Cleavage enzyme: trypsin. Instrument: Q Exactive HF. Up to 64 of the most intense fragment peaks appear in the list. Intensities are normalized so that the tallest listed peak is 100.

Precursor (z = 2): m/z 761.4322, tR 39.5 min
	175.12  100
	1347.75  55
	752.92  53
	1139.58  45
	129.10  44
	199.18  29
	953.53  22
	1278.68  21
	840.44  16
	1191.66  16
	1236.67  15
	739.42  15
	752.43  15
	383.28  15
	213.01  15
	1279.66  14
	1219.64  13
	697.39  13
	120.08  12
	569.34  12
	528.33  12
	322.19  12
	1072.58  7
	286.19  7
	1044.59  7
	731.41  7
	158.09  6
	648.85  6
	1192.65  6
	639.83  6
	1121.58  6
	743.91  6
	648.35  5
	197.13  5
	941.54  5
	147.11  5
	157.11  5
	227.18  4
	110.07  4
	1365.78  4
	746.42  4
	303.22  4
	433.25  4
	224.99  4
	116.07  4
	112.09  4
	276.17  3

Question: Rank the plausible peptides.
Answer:
  IIRGELTASMFKR (prob. 0.99)

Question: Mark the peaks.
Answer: 112.09 -> imm(R-NH3) | 120.08 -> imm(F) | 157.11 -> y1-H2O | 158.09 -> y1-NH3 | 175.12 -> y1 | 199.18 -> a2 | 227.18 -> b2 | 276.17 -> int. FK | 286.19 -> y2-NH3 | 303.22 -> y2 | 383.28 -> b3 | 433.25 -> y3-NH3 | 569.34 -> b5 | 639.83 -> y11-NH3 2+ | 648.35 -> y11 2+ | 648.85 -> y11 2+ isotope | 752.43 -> prec-H2O 2+ | 752.92 -> prec-NH3 2+ | 840.44 -> y7 | 941.54 -> b9 | 953.53 -> y8 | 1044.59 -> a10 | 1072.58 -> b10 | 1121.58 -> y10-H2O | 1139.58 -> y10 | 1191.66 -> a11 | 1219.64 -> b11 | 1347.75 -> b12

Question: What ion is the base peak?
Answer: m/z 175.12: y1, the last residue (R), charge 1+.